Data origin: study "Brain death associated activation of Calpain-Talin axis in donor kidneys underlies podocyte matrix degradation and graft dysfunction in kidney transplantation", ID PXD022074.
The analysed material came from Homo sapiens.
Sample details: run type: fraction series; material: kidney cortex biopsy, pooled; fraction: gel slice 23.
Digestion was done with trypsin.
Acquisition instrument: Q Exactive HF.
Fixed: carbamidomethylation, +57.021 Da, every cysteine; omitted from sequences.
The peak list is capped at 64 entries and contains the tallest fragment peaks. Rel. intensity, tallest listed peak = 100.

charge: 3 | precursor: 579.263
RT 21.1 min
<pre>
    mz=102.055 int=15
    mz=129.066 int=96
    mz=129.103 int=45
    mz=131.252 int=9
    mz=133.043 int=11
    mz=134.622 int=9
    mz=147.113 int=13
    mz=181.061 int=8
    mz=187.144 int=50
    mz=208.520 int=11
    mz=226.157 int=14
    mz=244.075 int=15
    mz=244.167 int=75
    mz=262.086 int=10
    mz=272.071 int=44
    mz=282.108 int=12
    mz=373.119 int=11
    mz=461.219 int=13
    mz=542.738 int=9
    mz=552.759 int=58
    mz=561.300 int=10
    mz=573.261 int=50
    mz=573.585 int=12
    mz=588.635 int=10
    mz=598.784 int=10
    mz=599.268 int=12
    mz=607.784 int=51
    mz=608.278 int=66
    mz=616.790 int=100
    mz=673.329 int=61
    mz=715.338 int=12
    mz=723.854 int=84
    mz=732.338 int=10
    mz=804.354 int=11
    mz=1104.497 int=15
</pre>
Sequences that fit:
1. ECTIQEKDRDGCPK: near certain
PTMs: only the fixed ones
Elemental formula: C68H114N22O27S2
Intensity explained: 74%
Cleavages seen: 8 of 13
Source protein: PHD finger-like domain-containing protein 5A (PHF5A, Q7RTV0)
Species: Homo sapiens
Residues the ladder does not order: E1-C2, E6-D8, R9-D10, G11-C12
Peak assignments: 102.055 (a1); 129.103 (y1-H2O); 133.043 (immonium C(cam)); 147.113 (y1); 226.157 (y2-H2O); 244.167 (y2); 262.086 (a2); 272.071 (b2-H2O); 373.119 (b3-H2O); 461.219 (y4); 552.759 (y9++); 573.261 (precursor-H2O+++); 573.585 (precursor-NH3+++); 607.784 (y10-H2O++); 608.278 (y10-NH3++); 616.790 (y10++); 673.329 (y11++); 715.338 (y12-NH3++); 723.854 (y12++); 732.338 (y6); 1104.497 (y9)